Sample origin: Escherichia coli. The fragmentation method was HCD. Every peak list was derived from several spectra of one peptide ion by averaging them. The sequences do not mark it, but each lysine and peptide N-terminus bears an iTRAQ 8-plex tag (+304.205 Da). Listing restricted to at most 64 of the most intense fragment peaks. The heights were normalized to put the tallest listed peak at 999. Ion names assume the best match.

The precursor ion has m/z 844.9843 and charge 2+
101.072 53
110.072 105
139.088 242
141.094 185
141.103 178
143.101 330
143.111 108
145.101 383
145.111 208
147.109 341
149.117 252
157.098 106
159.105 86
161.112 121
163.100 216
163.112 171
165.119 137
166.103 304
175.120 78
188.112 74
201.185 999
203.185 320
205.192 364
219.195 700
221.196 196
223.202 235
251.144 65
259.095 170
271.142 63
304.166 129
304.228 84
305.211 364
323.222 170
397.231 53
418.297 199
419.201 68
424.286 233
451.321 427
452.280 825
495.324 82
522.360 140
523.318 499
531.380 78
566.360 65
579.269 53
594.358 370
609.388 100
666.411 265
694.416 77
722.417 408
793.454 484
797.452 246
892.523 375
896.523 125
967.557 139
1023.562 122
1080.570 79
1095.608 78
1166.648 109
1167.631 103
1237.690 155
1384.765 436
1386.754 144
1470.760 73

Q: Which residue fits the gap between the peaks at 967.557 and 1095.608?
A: Taking the difference yields 128.051, in agreement with glutamine (Q), residue mass 128.059.

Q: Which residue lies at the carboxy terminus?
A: Lysine (K).

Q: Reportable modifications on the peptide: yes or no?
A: No reportable modification.

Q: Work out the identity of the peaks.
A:
- b1+, 452.280
- b2+, 523.318
- b5+, 793.454
- y1+, 451.321
- b4+, 722.417
- b6+, 892.523
- b3+, 594.358
- cleaved tag, 305.211
- y4+, 666.411
- y5+, 797.452
- a1+, 424.286
- y10+, 1237.690
- y2+, 522.360
- y7+, 967.557
- y6+, 896.523
- b7+, 1023.562
- y9+, 1166.648
- b9+, 1167.631
- y3+, 609.388
- a2+, 495.324
- y8+, 1095.608
- a4+, 694.416
- a3+, 566.360
- int. AAQ, 271.142
- imm. Q, 101.072

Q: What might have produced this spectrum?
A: FAAQAVMGSAK - 99%

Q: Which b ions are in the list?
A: b1, b2, b3, b4, b5, b6, b7 and b9.

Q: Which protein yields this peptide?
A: Pyrroline-5-carboxylate reductase (proC, P0A9L8), residues 203 to 213.